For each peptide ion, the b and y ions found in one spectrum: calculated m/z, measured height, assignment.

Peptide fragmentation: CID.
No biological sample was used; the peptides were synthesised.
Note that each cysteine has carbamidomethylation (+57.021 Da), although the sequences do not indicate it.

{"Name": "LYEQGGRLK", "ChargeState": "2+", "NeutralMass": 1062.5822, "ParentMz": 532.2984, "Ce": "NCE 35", "productMz": [260.197,265.674,277.155,329.703,394.225,402.704,406.197,416.298,459.246,473.319,475.756,591.277,648.299,658.399,787.442,804.400,917.484,950.505], "h": [7,4,45,8,45,44,15,6,4,13,95,3,2,80,100,14,23,7], "annotation": ["y_2","y_5²⁺","b_2","y_6²⁺","y_7²⁺","b_7²⁺","b_3","y_3","b_8²⁺","y_4","y_8²⁺","b_5","b_6","y_6","y_7","b_7","b_8","y_8"]}

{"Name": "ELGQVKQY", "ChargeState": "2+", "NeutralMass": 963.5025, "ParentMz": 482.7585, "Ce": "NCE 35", "productMz": [182.081,243.134,269.155,300.155,310.140,328.192,333.184,361.695,392.222,418.237,428.214,438.235,527.282,537.303,655.377,665.362,722.383,783.436,835.467], "h": [66,4,14,2,7,2,5,4,23,11,5,26,6,16,6,3,13,100,1], "annotation": ["y_1","b_2","y_4²⁺","b_3","y_2","b_6²⁺","y_5²⁺","y_6²⁺","b_7²⁺","y_7²⁺","b_4","y_3","b_5","y_4","b_6","y_5","y_6","b_7","y_7"]}

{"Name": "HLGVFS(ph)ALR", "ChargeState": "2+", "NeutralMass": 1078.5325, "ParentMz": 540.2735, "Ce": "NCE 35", "productMz": [175.119,251.150,263.623,288.203,308.172,359.240,361.157,386.691,396.676,407.240,415.202,453.218,471.744,526.238,554.309,673.307,721.307,772.375,792.344,829.397,905.428,942.481], "h": [8,100,1,4,4,15,2,2,5,25,2,3,7,13,5,13,2,5,2,71,6,8], "annotation": ["y_1","b_2","y_4²⁺","y_2","b_3","y_3","b_6²⁺","y_6²⁺","b_7²⁺","b_4","y_7²⁺","b_8²⁺","y_8²⁺","y_4","b_5","y_5","b_6","y_6","b_7","y_7","b_8","y_8"]}

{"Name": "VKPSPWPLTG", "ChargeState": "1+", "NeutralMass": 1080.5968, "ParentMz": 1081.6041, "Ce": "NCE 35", "productMz": [387.224,509.308,573.303,670.356,695.388,757.388,854.441,905.524,982.536,1006.572], "h": [16,1,2,39,9,3,100,8,6,19], "annotation": ["y_4","b_5","y_5","y_6","b_6","y_7","y_8","b_8","y_9","b_9"]}

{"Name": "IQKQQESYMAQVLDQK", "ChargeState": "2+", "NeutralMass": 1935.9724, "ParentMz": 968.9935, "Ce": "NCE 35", "productMz": [275.171,390.198,498.303,503.282,602.351,626.362,668.322,717.856,720.345,730.409,755.405,801.446,831.911,842.437,848.422,895.941,912.451,932.487,1005.500,1095.550,1136.541,1182.582,1207.578,1311.625,1335.636,1434.705,1439.683,1547.789,1567.742,1662.816,1695.837], "h": [8,13,18,21,24,8,3,5,5,16,18,42,8,8,100,13,8,87,8,29,21,53,21,26,24,29,26,26,26,84,13], "annotation": ["y_2","y_3","b_4","y_4","y_5","b_5","b_11²⁺","b_12²⁺","y_12²⁺","y_6","b_6","y_7","b_14²⁺","b_7","y_14²⁺","b_15²⁺","y_15²⁺","y_8","b_8","y_9","b_9","y_10","b_10","y_11","b_11","b_12","y_12","b_13","y_13","b_14","y_14"]}

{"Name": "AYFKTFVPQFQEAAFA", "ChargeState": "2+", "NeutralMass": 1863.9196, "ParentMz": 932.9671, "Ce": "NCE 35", "productMz": [510.271,636.299,742.383,758.387,783.367,814.909,815.917,857.456,888.443,897.448,911.426,1008.479,1082.567,1107.547,1229.635,1254.615,1355.663,1357.694,1486.737,1557.774,1628.811], "h": [1,3,1,6,1,13,5,100,24,2,2,93,2,7,3,1,2,3,1,1,1], "annotation": ["b_4","y_6","y_13²⁺","b_6","y_7","b_14²⁺","y_14²⁺","b_7","b_15²⁺","y_15²⁺","y_8","y_9","b_9","y_10","b_10","y_11","y_12","b_11","b_12","b_13","b_14"]}

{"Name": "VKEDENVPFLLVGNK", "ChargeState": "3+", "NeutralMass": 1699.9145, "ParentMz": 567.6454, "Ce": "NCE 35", "productMz": [318.177,322.211,358.167,407.701,417.246,444.271,456.227,493.805,530.330,550.827,586.303,601.283,642.845,643.414,692.380,715.326,720.890,777.912,790.482,814.394,887.535,1058.515], "h": [8,1,3,23,11,100,3,2,16,2,11,1,7,17,13,12,3,4,4,38,31,1], "annotation": ["y_3","y_6²⁺","b_6²⁺","b_7²⁺","y_4","y_8²⁺","b_8²⁺","y_9²⁺","y_5","y_10²⁺","b_10²⁺","b_5","b_11²⁺","y_6","b_12²⁺","b_6","b_13²⁺","b_14²⁺","y_7","b_7","y_8","b_9"]}

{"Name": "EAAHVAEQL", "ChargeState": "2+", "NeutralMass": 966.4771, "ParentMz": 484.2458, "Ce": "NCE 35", "productMz": [201.087,260.160,354.669,384.206,389.203,418.698,419.725,460.240,508.251,559.309,579.289,708.331,767.405,836.390], "h": [1,23,11,21,11,100,6,6,6,1,11,33,3,30], "annotation": ["b_2","y_2","b_7²⁺","y_7²⁺","y_3","b_8²⁺","y_8²⁺","y_4","b_5","y_5","b_6","b_7","y_7","b_8"]}

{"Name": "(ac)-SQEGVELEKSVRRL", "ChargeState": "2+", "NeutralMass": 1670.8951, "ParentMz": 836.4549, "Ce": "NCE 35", "productMz": [258.108,288.203,387.151,444.304,500.817,543.241,565.338,614.806,630.405,643.383,672.284,692.857,707.904,758.500,770.908,771.934,785.368,887.542,914.410,1000.626,1129.669,1228.737,1285.759,1384.707], "h": [4,4,12,44,37,21,2,4,4,89,11,4,6,31,100,19,5,4,3,5,5,2,2,10], "annotation": ["b_2","y_2","b_3","y_3","y_8²⁺","b_5","y_9²⁺","b_11²⁺","y_5","y_11²⁺","b_6","b_12²⁺","y_12²⁺","y_6","b_13²⁺","y_13²⁺","b_7","y_7","b_8","y_8","y_9","y_10","y_11","b_12"]}

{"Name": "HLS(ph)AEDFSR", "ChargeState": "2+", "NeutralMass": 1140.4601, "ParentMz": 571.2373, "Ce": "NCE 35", "productMz": [175.119,245.096,251.150,262.151,367.131,409.219,418.149,440.665,446.166,484.181,489.186,502.708,524.246,618.228,653.289,724.326,733.255,880.324,891.324,967.356,1004.408], "h": [3,1,100,6,1,67,3,1,5,3,5,8,28,11,16,48,32,3,50,2,7], "annotation": ["y_1","b_4²⁺","b_2","y_2","b_6²⁺","y_3","b_3","b_7²⁺","y_7²⁺","b_8²⁺","b_4","y_8²⁺","y_4","b_5","y_5","y_6","b_6","b_7","y_7","b_8","y_8"]}

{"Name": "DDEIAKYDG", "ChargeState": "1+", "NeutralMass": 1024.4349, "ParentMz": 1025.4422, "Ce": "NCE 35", "productMz": [360.104,473.188,482.225,544.225,553.262,666.346,672.320,795.388,835.383,910.415,950.410], "h": [12,17,17,27,22,8,8,24,100,28,79], "annotation": ["b_3","b_4","y_4","b_5","y_5","y_6","b_6","y_7","b_7","y_8","b_8"]}

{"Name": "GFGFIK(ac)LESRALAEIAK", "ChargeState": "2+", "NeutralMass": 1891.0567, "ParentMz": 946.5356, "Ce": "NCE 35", "productMz": [331.234,409.187,436.272,460.277,467.755,511.271,522.271,531.314,544.309,589.322,600.851,624.840,644.398,681.382,685.904,692.377,715.435,716.901,742.446,781.422,805.461,815.980,837.964,844.491,871.536,873.483,918.025,934.503,958.568,1021.535,1087.611,1177.636,1200.695,1248.674,1361.758,1370.800,1432.795,1483.884,1561.837,1630.953,1674.921,1745.958], "h": [17,4,5,25,4,2,6,27,6,13,8,47,15,32,16,18,12,54,15,64,17,36,9,24,30,38,100,28,28,3,30,25,30,38,81,34,59,4,74,4,64,30], "annotation": ["y_3","b_4","y_8²⁺","y_4","b_8²⁺","b_9²⁺","b_5","y_5","y_10²⁺","b_10²⁺","y_11²⁺","b_11²⁺","y_6","b_12²⁺","y_12²⁺","b_6","y_7","b_13²⁺","y_13²⁺","b_14²⁺","b_7","y_14²⁺","b_15²⁺","y_15²⁺","y_8","b_16²⁺","y_16²⁺","b_8","y_9","b_9","y_10","b_10","y_11","b_11","b_12","y_12","b_13","y_13","b_14","y_14","b_15","b_16"]}

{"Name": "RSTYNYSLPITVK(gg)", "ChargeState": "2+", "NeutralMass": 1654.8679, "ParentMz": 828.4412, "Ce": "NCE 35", "productMz": [261.156,360.224,393.182,461.272,508.251,541.767,574.356,622.294,648.833,671.409,784.493,785.358,871.525,872.390,985.474,1034.588,1082.526,1148.631,1195.611,1296.658,1395.727], "h": [18,12,2,18,1,1,1,3,1,75,6,10,4,9,100,2,1,1,35,14,33], "annotation": ["y_1","y_2","b_6²⁺","y_3","b_4","b_9²⁺","y_4","b_5","b_11²⁺","y_5","y_6","b_6","y_7","b_7","b_8","y_8","b_9","y_9","b_10","b_11","b_12"]}

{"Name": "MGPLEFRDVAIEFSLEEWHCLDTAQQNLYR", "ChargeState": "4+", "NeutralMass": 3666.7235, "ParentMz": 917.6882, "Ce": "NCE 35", "productMz": [286.122,338.182,347.188,399.206,411.217,416.213,446.735,451.266,473.726,497.259,506.909,523.260,528.249,554.773,558.779,565.309,611.315,615.321,675.317,679.842,691.330,692.658,693.368,721.669,753.376,759.860,763.033,770.692,796.893,813.706,816.377,821.426,831.418,851.401,852.899,853.435,854.071,875.080,892.464,908.103,926.096,946.445,949.775,981.942,992.462,993.511,998.479,1035.148,1038.484,1045.514,1047.501,1073.162,1075.517,1082.000,1090.516,1108.538,1110.857,1116.551,1128.210,1144.046,1155.534,1160.561,1165.211,1179.568,1220.055,1221.622,1224.062,1229.635,1276.597,1280.604,1312.116,1338.117,1358.677,1381.653,1388.641,1419.164,1424.159,1488.189,1505.746], "h": [2,22,3,5,8,5,5,8,5,8,5,7,7,8,22,50,2,27,13,62,7,5,73,8,43,15,13,13,30,7,15,100,17,23,33,42,27,15,53,7,30,10,20,67,18,42,12,42,45,17,22,75,47,63,22,32,35,27,12,28,77,20,43,13,37,30,15,28,23,48,8,58,10,5,18,2,33,15,5], "annotation": ["b_3","y_2","y_5²⁺","b_4","y_6²⁺","b_7²⁺","y_7²⁺","y_3","b_8²⁺","y_8²⁺","y_12³⁺","b_9²⁺","b_5","y_9²⁺","b_10²⁺","y_4","y_10²⁺","b_11²⁺","b_6","b_12²⁺","y_11²⁺","y_16³⁺","y_5","y_17³⁺","b_13²⁺","y_12²⁺","b_19³⁺","y_18³⁺","b_14²⁺","y_19³⁺","b_20³⁺","y_6","b_7","y_20³⁺","y_13²⁺","b_15²⁺","b_21³⁺","y_21³⁺","y_7","y_22³⁺","b_23³⁺","b_8","b_24³⁺","y_15²⁺","b_25³⁺","y_8","y_24³⁺","b_26³⁺","y_16²⁺","b_9","y_25³⁺","b_27³⁺","b_18²⁺","y_17²⁺","y_26³⁺","y_9","b_28³⁺","b_10","y_27³⁺","b_19²⁺","y_18²⁺","y_28³⁺","b_29³⁺","y_29³⁺","y_19²⁺","y_10","b_20²⁺","b_11","y_20²⁺","b_21²⁺","y_21²⁺","b_22²⁺","b_12","y_11","b_23²⁺","y_23²⁺","b_24²⁺","b_25²⁺","b_13"]}